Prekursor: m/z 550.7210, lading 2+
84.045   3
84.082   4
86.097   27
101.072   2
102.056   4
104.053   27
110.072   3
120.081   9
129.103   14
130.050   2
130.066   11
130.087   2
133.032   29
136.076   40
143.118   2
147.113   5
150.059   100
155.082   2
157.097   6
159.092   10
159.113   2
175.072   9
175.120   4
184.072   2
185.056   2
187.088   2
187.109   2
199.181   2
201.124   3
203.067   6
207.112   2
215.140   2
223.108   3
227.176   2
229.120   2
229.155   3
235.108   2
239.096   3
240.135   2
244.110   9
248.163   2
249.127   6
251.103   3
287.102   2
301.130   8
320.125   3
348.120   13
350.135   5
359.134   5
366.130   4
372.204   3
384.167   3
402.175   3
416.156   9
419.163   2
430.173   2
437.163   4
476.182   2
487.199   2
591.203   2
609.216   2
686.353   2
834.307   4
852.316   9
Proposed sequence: DSYADGWGVM (very high)
Elemental formula: C48H65N11O17S; Bonds covered: 6 of 9; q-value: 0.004; Source protein: Enolase (SMACR_00379, A0A8S8ZQ61); Location: 363-372
Assigned peaks:
104.053  imm(M)
129.103  GV-CO internal
136.076  imm(Y)
150.059  y1
157.097  GV internal
159.092  imm(W)
175.072  a2
185.056  b2-H2O
203.067  b2
207.112  YA-CO internal
223.108  SY-CO internal
235.108  YA internal
244.110  GW internal
249.127  y2
251.103  SY internal
301.130  GWG internal
348.120  b3-H2O
350.135  YAD internal
359.134  DGW internal
366.130  b3
416.156  DGWG internal
430.173  ADGW internal
437.163  b4
591.203  b6-H2O
609.216  b6
834.307  b8-H2O
852.316  b8

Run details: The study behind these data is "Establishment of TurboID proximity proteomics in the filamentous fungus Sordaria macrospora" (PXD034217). Source organism: Sordaria macrospora. Conditions of this sample: material: mycelium; medium: Sordaria Westergaard's medium with 50 nM biotin and 40 mg/L arginine; time: 4 days growth; treatment: biotin boost 10 µM, 30 min; extract: biotin affinity purification (Strep-Tactin). Proteolysis was carried out with trypsin. MS used: Q Exactive HF. Multiply charged fragments may be listed at their singly charged m/z, since the data were charge-deconvoluted.